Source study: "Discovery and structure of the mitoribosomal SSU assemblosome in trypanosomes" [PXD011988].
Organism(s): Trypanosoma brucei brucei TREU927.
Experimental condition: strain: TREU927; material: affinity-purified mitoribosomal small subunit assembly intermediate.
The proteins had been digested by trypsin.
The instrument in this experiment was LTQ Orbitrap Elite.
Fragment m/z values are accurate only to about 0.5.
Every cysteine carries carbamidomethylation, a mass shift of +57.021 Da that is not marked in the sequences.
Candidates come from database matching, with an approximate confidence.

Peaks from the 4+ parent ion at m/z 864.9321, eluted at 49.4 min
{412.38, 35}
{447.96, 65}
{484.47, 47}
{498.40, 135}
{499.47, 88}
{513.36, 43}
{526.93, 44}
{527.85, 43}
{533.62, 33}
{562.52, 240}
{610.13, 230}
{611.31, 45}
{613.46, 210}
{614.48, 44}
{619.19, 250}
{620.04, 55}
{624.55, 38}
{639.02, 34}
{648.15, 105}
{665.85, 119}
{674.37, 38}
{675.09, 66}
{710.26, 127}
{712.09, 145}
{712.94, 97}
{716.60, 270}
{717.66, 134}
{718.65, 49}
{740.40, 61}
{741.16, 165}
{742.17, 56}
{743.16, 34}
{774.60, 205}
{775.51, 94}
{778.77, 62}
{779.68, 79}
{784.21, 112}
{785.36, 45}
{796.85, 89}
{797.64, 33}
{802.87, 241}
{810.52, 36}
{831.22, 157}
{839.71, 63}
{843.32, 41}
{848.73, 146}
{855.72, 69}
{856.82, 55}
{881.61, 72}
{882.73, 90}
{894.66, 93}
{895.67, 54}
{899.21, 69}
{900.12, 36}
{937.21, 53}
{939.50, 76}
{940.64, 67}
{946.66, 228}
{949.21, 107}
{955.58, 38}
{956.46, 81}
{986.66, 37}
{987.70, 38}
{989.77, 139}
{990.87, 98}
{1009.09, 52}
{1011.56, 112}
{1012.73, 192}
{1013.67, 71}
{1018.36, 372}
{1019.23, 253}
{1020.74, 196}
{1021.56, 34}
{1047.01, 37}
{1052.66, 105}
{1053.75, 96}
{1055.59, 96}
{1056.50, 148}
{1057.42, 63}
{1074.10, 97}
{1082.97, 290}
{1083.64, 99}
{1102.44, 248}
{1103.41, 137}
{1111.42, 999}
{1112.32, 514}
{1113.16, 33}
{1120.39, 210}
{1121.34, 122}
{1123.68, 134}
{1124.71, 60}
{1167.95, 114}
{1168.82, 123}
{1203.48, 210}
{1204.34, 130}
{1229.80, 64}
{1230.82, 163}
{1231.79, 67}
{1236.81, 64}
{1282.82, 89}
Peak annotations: 894.66: y(8); 881.61: y(16)²⁺; 989.77: y(18)²⁺ +SE; 1018.36: y(19)²⁺ +G; 1082.97: y(20)²⁺ +E; 1111.42: y(21)²⁺ +G; 1203.48: y(23)²⁺ +AL; 484.47: b(4); 613.46: b(5) +E; 939.50: b(9); 1052.66: b(10) +I; 1123.68: b(11) +A; 562.52: b(11)²⁺; 1236.81: b(12) +L; 712.09: b(14)²⁺ +GE; 784.21: b(16)²⁺ +GS; 848.73: b(17)²⁺ +E; 955.58: b(19)²⁺ +TI; 1055.59: b(21)²⁺ +EA; 1120.39: b(22)²⁺ +E; 1168.82: b(23)²⁺ +P; 614.48: b(5) M+1; 895.67: y(8) M+1; 1124.71: b(11) M+1
Rank 1: RVEVEPGDGIALGEGSETIEAEPNIPTMHVGPR
Match probability: 99%
Modifications: none; Formula: C147H238N42O52S; Monoisotopic mass: 3455.6991 Da; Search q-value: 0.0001; Protein match: Potassium voltage-gated channel, putative (Tb10.61.0090, Q387P8); Protein positions: 251-283; Residues the ladder does not order: R1-V4, P6-G9, T18-I19, E20-A21, N24-I25, P26-R33